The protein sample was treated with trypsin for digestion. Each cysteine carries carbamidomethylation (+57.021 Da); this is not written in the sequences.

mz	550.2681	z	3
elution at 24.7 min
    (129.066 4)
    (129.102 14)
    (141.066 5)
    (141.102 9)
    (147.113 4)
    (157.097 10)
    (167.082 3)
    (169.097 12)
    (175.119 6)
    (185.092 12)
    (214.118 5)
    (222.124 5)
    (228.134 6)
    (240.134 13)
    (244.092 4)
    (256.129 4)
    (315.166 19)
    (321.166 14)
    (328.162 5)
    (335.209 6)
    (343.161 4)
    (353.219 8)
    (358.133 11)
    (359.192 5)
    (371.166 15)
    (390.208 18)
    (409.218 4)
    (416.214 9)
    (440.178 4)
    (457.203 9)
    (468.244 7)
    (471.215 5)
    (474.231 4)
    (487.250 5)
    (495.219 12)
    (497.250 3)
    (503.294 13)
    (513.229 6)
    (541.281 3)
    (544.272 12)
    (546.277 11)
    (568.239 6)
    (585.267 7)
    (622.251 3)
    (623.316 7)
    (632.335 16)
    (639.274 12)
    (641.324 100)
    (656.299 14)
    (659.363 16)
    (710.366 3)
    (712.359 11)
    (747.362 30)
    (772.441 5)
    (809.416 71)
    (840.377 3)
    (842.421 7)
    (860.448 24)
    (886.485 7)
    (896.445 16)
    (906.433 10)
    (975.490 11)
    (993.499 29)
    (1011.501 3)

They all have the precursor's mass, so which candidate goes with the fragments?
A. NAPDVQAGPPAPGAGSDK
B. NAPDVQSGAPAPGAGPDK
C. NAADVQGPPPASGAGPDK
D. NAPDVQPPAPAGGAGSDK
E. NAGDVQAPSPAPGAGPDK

NAGDVQAPSPAPGAGPDK (E). b and y ions with a match: 2 for A, 10 for B, 10 for C, 1 for D and 17 for E.

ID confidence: 99%
Peak labels: 129.07 internal AG, 129.10 y1-H2O, 141.10 internal AP-CO, 147.11 y1, 157.10 internal PS-CO, 167.08 internal PS-H2O, 169.10 internal AP, 185.09 internal PS, 228.13 internal VQ, 244.09 internal AGD, 256.13 internal APS, 321.17 y7^2+, 343.16 internal DVQ, 358.13 b4, 359.19 y3, 416.21 y4, 440.18 b5-NH3, 457.20 b5, 487.25 y5, 495.22 internal PGAGPD, 497.25 y11^2+, 544.27 y6, 568.24 b6-NH3, 585.27 b6, 623.32 y7-H2O, 639.27 b7-NH3, 641.32 y7, 656.30 b7, 712.36 y8, 809.42 y9, 840.38 b9, 896.45 y10, 975.49 y11-H2O, 993.50 y11
Likely interfering peptide: VNNIIHSFR (2+), giving 175.12 y1, 214.12 b2, 328.16 b3, 409.22 y3, 546.28 y4, 659.36 y5, 772.44 y6, 886.49 y7